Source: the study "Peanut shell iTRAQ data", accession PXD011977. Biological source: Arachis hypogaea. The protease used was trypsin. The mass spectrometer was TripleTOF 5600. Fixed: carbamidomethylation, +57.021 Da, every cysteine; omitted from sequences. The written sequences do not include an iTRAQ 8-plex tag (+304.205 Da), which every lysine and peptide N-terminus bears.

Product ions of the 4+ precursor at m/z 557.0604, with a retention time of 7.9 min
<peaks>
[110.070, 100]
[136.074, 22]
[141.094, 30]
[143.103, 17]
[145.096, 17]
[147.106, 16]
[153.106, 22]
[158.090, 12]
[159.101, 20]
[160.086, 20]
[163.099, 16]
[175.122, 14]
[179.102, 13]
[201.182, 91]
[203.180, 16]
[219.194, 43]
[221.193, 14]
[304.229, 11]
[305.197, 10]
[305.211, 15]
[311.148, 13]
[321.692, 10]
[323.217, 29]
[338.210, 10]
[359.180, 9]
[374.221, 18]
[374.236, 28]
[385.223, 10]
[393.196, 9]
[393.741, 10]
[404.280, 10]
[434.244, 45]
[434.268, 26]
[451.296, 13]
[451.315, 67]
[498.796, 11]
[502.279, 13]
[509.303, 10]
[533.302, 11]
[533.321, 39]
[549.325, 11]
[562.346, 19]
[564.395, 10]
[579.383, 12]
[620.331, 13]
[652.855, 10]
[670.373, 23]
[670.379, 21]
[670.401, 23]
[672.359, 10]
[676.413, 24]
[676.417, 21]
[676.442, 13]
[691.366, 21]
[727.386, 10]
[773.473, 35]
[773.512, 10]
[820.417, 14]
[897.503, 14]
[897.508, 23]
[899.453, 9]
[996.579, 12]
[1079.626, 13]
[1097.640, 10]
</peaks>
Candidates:
1) EVHVQVTHSMPPQK | 0.98
Molecular formula: C84[13C]14H161N27[15N]2O27S; Monoisotopic mass: 2224.2248 Da; Precursor mass error: -5.5 ppm; Share of listed intensity explained: 32%; Cleavages seen: 10 of 13; Order not shown by the fragments: E1-V2, H8-M10
Annotation: 110.070 [immonium H], 305.211 [intact tag], 385.223 [b4^2], 451.315 [y1], 498.796 [b6^2], 533.321 [b2], 549.325 [b7^2], 562.346 [y2-NH3], 579.383 [y2], 652.855 [b9-NH3^2], 670.379 [b3], 676.442 [y3], 773.473 [y4], 897.508 [b5], 996.579 [b6], 1079.626 [b7-H2O], 1097.640 [b7]